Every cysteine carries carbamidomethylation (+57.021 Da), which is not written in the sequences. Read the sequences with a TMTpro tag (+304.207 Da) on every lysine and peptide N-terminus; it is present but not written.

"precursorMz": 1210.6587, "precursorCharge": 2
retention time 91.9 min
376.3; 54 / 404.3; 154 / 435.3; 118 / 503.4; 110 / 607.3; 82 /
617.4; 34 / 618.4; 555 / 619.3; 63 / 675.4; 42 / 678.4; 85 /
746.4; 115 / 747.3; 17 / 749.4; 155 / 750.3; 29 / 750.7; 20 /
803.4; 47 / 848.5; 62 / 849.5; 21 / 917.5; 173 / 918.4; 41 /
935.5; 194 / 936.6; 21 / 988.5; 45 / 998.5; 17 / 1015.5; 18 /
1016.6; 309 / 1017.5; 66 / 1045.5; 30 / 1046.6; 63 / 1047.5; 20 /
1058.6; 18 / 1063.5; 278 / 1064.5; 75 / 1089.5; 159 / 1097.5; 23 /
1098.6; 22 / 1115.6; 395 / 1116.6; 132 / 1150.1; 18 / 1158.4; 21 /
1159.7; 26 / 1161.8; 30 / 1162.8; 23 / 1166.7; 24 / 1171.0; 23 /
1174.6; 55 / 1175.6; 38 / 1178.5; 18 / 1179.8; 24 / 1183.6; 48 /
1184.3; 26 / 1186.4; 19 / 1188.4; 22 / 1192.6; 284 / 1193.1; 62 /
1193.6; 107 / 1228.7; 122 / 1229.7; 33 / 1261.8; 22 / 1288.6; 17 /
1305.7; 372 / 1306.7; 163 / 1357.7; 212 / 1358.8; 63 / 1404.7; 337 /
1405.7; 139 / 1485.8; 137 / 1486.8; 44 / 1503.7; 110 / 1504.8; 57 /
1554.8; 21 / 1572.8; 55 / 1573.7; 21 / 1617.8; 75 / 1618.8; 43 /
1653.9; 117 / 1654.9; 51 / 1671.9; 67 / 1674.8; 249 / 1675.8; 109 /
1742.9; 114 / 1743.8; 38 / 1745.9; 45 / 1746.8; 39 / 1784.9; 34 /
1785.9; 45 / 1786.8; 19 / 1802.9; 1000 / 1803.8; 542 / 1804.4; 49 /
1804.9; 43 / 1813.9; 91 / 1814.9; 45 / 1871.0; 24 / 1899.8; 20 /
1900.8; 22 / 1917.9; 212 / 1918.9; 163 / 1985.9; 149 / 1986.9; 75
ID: VVDGAGNVVLEQSVAAGDIFR
Confidence: 0.99
Mods: only the fixed ones
Chemical formula: C100[13C]7H175N27[15N]2O34
Precursor mass error: -0.1 ppm
Backbone bonds with an ion: 18 of 20
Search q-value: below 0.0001
Organism: Streptomyces formicae
Observed mass: 2419.303 Da
Order taken from the database: I19-R21
Assigned peaks:
  376.3 a(1)
  404.3 b(1)
  435.3 y(3)
  503.4 b(2)
  607.3 y(5)
  618.4 b(3)
  619.3 b(3) 13C
  675.4 b(4)
  678.4 y(6)
  746.4 b(5)
  747.3 b(5) 13C
  749.4 y(7)
  750.3 y(7) 13C
  803.4 b(6)
  848.5 y(8)
  849.5 y(8) 13C
  917.5 b(7)
  935.5 y(9)
  936.6 y(9) 13C
  988.5 a(8)
  998.5 b(8)-H2O
  1016.6 b(8)
  1017.5 b(8) 13C
  1045.5 y(10)-H2O
  1046.6 y(10)-NH3
  1047.5 y(10)-NH3 13C
  1063.5 y(10)
  1064.5 y(10) 13C
  1115.6 b(9)
  1116.6 b(9) 13C
  1174.6 y(11)-H2O
  1192.6 y(11)
  1228.7 b(10)
  1229.7 b(10) 13C
  1288.6 y(12)-NH3
  1305.7 y(12)
  1306.7 y(12) 13C
  1357.7 b(11)
  1358.8 b(11) 13C
  1404.7 y(13)
  1405.7 y(13) 13C
  1485.8 b(12)
  1503.7 y(14)
  1504.8 y(14) 13C
  1554.8 b(13)-H2O
  1572.8 b(13)
  1573.7 b(13) 13C
  1617.8 y(15)
  1618.8 y(15) 13C
  1653.9 b(14)-H2O
  1671.9 b(14)
  1674.8 y(16)
  1675.8 y(16) 13C
  1742.9 b(15)
  1743.8 b(15) 13C
  1745.9 y(17)
  1746.8 y(17) 13C
  1784.9 y(18)-H2O
  1802.9 y(18)
  1803.8 y(18) 13C
  1813.9 b(16)
  1814.9 b(16) 13C
  1871.0 b(17)
  1917.9 y(19)
  1918.9 y(19) 13C
  1985.9 b(18)
  1986.9 b(18) 13C

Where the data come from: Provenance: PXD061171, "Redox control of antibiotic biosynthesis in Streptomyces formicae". The specimen is from Streptomyces formicae. Conditions of this sample: material: whole-cell biomass; medium: SFM agar; time: 5 days growth. Protein cleavage by trypsin. The fragmentation method was CID, and the measurements were made on Orbitrap Eclipse. Low-resolution MS/MS; allow 0.5 m/z on fragment masses.